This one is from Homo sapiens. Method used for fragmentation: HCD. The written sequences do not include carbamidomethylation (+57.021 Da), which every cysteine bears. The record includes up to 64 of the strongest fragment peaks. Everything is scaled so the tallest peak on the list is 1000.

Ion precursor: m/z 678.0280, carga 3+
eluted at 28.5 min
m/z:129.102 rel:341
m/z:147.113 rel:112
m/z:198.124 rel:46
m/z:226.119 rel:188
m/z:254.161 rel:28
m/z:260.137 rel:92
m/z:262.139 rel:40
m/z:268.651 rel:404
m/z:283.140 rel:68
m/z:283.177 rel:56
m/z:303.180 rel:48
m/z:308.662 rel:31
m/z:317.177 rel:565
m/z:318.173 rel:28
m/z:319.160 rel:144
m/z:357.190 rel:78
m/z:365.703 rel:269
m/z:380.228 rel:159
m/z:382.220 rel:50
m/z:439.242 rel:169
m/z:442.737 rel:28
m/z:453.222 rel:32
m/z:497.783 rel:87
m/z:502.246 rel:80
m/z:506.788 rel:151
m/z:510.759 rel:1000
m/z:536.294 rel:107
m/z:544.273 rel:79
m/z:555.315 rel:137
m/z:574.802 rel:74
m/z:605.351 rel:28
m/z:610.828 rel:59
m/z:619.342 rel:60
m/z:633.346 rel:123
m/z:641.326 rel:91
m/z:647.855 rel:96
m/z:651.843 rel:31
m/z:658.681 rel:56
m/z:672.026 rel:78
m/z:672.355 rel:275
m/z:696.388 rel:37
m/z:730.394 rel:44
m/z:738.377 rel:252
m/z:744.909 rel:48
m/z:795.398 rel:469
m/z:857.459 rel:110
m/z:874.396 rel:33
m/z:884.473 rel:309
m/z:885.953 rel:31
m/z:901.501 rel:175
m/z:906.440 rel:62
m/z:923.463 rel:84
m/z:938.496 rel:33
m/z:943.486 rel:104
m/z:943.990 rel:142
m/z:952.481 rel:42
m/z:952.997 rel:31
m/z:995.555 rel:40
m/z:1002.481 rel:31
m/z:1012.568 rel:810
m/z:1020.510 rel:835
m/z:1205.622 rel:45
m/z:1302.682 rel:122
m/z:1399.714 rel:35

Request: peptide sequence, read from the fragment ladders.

Neutral precursor mass: 2031.062 Da, from m/z 678.0280 at charge 3+.

y ions: C-terminus first, starting mass water plus a proton (19.018):
y1 147.113: +128.095 = K
y2 262.139: +115.026 = D
y3 319.160: +57.021 = G
y5 544.273: +225.113 = a gap that fits P + Q (order open)
y6 641.326: +97.053 = P
y7 738.377: +97.051 = P
y8 795.398: +57.021 = G
y9 923.463: +128.065 = Q
y10 1020.510: +97.047 = P
y12 1205.622: +185.112 = a gap that fits G + K (order open)
y13 1302.682: +97.060 = P
Going from the last y ion to the whole peptide (MH+): 729.39 = a stretch that the mass alone does not identify

Reading from the N-terminal end, the b series starts at a proton (1.007):
b2 254.161: +253.154 = a gap that fits P + R (order open)
b3 382.220: +128.059 = Q
b4 439.242: +57.022 = G
b5 536.294: +97.052 = P
b6 633.346: +97.052 = P
b7 730.394: +97.048 = P
b9 884.473: +154.079 = a gap that fits G + P (order open)
b10 1012.568: +128.095 = K

Given the precursor mass, the b ion at 884.473 and the y ion at 1205.622 break bonds that are 57.02 apart: G

That gives [253.154]QGPPPPGKPQGPP[225.113]GDK; these steps do not settle the rest.

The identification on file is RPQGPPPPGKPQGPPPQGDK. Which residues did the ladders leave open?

RP weighs 253.154, for the gap of 253.154.
PQ weighs 225.111, for the gap of 225.113.
Peptide mass: 2031.065 Da (calculated).

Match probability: 99%
Annotated peaks: 129.102 (y1-H2O) | 147.113 (y1) | 198.124 (int. PQ-CO) | 226.119 (int. PQ) | 254.161 (b2) | 260.137 (b5-NH3++) | 262.139 (y2) | 268.651 (b5++) | 283.140 (int. PQG) | 283.177 (int. PGK) | 308.662 (b6-NH3++) | 317.177 (b6++) | 319.160 (y3) | 357.190 (b7-NH3++) | 365.703 (b7++) | 380.228 (int. PPGK) | 382.220 (b3) | 439.242 (b4) | 442.737 (b9++) | 453.222 (y9-H2O++) | 497.783 (b10-H2O++) | 502.246 (y10-NH3++) | 506.788 (b10++) | 510.759 (y10++) | 536.294 (b5) | 544.273 (y5) | 555.315 (b11++) | 574.802 (y11++) | 605.351 (a6) | 610.828 (b12-NH3++) | 619.342 (b12++) | 633.346 (b6) | 641.326 (y6) | 647.855 (b13++) | 651.843 (y13++) | 672.026 (prec-H2O+++) | 672.355 (prec-NH3+++) | 696.388 (b14++) | 730.394 (b7) | 738.377 (y7) | 744.909 (b15++) | 795.398 (y8) | 857.459 (b17++) | 884.473 (b9) | 906.440 (y9-NH3) | 923.463 (y9) | 938.496 (y19++) | 943.486 (b19++) | 943.990 (b19++ 13C) | 1012.568 (b10) | 1020.510 (y10) | 1205.622 (y12) | 1302.682 (y13)